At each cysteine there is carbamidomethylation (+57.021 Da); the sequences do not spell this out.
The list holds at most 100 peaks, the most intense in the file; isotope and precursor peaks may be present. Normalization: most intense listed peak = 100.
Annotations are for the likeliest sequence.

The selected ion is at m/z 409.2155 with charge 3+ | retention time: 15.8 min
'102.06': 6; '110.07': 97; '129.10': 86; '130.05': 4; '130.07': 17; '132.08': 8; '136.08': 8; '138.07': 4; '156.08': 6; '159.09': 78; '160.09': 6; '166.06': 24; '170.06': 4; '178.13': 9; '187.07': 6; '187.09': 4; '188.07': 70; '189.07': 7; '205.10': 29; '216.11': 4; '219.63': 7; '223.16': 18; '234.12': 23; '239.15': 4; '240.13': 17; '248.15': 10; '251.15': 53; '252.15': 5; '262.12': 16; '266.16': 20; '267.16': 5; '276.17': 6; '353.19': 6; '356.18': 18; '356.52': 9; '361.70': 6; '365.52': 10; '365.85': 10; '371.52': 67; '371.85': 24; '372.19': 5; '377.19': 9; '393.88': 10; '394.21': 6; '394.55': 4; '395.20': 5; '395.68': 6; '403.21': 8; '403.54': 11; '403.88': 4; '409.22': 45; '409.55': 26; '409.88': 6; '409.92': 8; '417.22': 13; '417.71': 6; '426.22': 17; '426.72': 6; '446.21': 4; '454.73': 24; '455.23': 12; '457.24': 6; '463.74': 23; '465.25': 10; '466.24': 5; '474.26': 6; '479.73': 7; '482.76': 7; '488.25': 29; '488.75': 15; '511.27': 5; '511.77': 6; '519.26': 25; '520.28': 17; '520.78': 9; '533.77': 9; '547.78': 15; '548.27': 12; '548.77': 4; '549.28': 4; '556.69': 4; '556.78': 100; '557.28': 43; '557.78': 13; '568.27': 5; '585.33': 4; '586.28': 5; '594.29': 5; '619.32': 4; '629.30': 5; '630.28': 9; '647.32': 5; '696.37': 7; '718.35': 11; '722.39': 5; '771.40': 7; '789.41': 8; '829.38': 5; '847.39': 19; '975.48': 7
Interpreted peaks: 205.10 (y1); 262.12 (y2); 519.26 (y4); 647.32 (y5); 718.35 (y6); 847.39 (y7); 975.48 (y8); 488.25 (y8^2); 556.78 (y9^2); 371.52 (y9^3); 251.15 (b2); 482.76 (b8^2); 511.27 (b9^2); 187.09 (y1-18); 629.30 (y5-18); 630.28 (y5-17); 829.38 (y7-18); 479.73 (y8-17^2); 547.78 (y9-18^2); 548.27 (y9-17^2); 223.16 (a2); 403.21 (prec-18^3); 403.54 (prec-17^3); 409.22 (prec^3); 187.07 (internal-EG); 266.16 (internal-HK); 377.19 (internal-HKE-18); 395.20 (internal-HKE); 457.24 (internal-KEAQ); 466.24 (internal-HKEA); 102.06 (Imm-E); 110.07 (Imm-H); 159.09 (Imm-W); 160.09 (Imm-W+i); 252.15 (b2+i); 267.16 (internal-HK+i); 371.85 (y9^3+i); 372.19 (y9^3+2i); 403.88 (prec-17^3+i); 409.55 (prec^3+i); 409.88 (prec^3+2i); 488.75 (y8^2+i); 511.77 (b9^2+i); 548.77 (y9-17^2+i); 557.28 (y9^2+i); 557.78 (y9^2+2i)
Candidates:
1) LHKEAQKEGW, 0.99
PTMs: none | Calculated monoisotopic mass: 1224.6251 Da | Error: -0.4 ppm | Explained intensity: 59% | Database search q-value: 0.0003 | Species: Homo sapiens

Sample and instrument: The sample was obtained from Homo sapiens. Proteins were digested with chymotrypsin. Data were collected with HCD fragmentation on Q Exactive Plus.